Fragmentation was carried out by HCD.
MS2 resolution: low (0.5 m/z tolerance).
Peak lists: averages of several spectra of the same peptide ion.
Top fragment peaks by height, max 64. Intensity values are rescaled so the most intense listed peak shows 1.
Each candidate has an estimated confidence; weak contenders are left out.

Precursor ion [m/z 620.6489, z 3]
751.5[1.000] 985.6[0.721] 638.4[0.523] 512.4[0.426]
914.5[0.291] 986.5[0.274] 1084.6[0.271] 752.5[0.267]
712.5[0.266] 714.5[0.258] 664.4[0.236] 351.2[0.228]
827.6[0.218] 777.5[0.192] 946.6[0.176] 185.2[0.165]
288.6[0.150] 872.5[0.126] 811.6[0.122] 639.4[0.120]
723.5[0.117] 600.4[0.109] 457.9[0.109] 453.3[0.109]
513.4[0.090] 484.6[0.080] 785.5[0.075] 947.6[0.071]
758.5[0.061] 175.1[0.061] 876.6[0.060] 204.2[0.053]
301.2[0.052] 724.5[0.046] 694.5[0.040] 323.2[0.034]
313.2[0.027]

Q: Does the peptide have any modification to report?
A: Yes, as follows: oxidation on M15.

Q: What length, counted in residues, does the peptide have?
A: The peptide has 17 residues.

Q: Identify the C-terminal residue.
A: Lysine, symbol K.

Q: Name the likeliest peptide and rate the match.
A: {"TVHDANIYAVISPQM[+15.9949]GK": 0.99}

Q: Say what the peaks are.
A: b7 at 751.5, b9 at 985.6, b6 at 638.4, b8 at 914.5, b9 13C at 986.5, b10 at 1084.6, b7 13C at 752.5, y3 at 351.2, y9 at 946.6, b6 13C at 639.4, a7 at 723.5, b8(2+) at 457.9, b4 at 453.3, b9-18(2+) at 484.6, y9 13C at 947.6, y7-18 at 758.5, y2 at 204.2

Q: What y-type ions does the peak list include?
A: y2, y3 and y9.

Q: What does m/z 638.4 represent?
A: The peak at m/z 638.4 belongs to b6, i.e. the first 6 residues (TVHDAN), charge 1+.

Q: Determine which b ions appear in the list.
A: b4, b6, b7, b8, b9 and b10.

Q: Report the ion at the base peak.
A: mz=751.5; ion=b7; description=the first 7 residues (TVHDANI), charge 1+